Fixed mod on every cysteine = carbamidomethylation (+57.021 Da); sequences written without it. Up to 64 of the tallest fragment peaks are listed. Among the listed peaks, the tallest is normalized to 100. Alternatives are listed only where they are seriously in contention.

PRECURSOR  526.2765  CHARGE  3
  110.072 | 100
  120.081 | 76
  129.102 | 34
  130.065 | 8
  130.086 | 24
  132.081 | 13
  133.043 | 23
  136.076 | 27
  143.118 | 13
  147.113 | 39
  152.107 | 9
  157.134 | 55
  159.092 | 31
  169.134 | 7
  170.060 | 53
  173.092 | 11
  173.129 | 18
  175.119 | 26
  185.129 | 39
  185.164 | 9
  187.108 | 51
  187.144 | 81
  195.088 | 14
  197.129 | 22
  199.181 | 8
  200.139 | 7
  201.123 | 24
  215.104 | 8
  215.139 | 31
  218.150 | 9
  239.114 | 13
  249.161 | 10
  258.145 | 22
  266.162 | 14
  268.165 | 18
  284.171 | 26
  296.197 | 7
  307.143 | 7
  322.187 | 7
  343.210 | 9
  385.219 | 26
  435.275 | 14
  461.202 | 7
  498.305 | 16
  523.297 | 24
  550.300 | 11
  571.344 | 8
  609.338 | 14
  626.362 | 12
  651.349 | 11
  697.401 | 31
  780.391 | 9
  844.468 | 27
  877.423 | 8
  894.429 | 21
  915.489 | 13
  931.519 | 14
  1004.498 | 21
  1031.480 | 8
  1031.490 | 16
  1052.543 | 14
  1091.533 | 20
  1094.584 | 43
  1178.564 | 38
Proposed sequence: IATLSSCFAQLTHK, confident, 99%
Modifications: only the fixed ones
Molecular formula: C69H113N19O21S
Calculated mass: 1575.8079 Da
Explained intensity: 60%
Cleavages seen: 11 of 13
Residues the ladder does not order: I1-A2, T3-L4
Identified fragments: 110.072 immonium H, 120.081 immonium F, 129.102 y1-H2O, 130.086 y1-NH3, 133.043 immonium C(cam), 147.113 y1, 157.134 a2, 173.092 internal AT, 173.129 internal LS-CO, 185.129 b2, 187.144 internal TL-CO, 197.129 internal TL-H2O, 201.123 internal LS, 215.139 internal TL, 239.114 internal TH, 266.162 y2-H2O, 268.165 b3-H2O, 284.171 y2, 385.219 y3, 498.305 y4, 609.338 y5-NH3, 626.362 y5, 697.401 y6, 844.468 y7, 1004.498 y8, 1091.533 y9, 1178.564 y10

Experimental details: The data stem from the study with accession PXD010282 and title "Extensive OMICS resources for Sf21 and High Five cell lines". The study's record names Spodoptera frugiperda and Trichoplusia ni. Experimental condition: strain: Sf21; material: cells; extract: tryptic peptides, high pH reversed-phase prefractionated; method: MaxQuant Andromeda peak list, HCD FTMS. Digested with trypsin. Fragment m/z values are singly charged equivalents where a charge could be assigned, and as recorded otherwise.